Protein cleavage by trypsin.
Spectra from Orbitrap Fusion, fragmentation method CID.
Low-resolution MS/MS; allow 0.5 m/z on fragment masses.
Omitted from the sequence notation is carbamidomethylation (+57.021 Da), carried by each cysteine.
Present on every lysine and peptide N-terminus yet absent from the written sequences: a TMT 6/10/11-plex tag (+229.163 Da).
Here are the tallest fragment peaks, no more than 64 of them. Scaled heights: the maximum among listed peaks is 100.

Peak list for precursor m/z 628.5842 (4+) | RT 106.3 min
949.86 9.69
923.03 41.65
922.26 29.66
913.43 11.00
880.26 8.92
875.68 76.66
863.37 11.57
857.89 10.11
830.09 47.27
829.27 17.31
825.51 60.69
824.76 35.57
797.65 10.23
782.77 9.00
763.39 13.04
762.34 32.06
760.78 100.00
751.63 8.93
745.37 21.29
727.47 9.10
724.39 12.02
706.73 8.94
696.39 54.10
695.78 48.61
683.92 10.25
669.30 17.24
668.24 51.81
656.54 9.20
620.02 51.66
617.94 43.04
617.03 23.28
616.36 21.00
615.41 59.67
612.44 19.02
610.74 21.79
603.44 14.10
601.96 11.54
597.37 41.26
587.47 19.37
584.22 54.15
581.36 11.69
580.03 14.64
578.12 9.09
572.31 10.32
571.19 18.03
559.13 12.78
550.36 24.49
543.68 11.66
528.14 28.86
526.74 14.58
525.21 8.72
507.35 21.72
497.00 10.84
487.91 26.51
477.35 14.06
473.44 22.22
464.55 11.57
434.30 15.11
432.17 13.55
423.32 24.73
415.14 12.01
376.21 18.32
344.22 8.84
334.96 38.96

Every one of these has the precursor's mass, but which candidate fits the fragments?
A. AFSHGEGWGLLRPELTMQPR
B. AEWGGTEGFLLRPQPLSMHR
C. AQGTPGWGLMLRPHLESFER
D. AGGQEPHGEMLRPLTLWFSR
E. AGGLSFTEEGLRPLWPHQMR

It's E: AGGLSFTEEGLRPLWPHQMR. b and y ions matched: 3 for A, 3 for B, 7 for C, 9 for D and 21 for E.

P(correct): 99%
Ion assignments: 415.14: b(3); 434.30: y(3); 528.14: b(4); 571.19: y(4); 584.22: y(14) 3+; 615.41: b(5); 616.36: b(5) M+1; 668.24: y(5); 669.30: y(5) M+1; 695.78: y(11) 2+; 724.39: b(12) 2+; 760.78: y(12) 2+; 762.34: b(6); 763.39: b(6) M+1; 824.76: y(13) 2+; 863.37: b(7); 875.68: y(14) 2+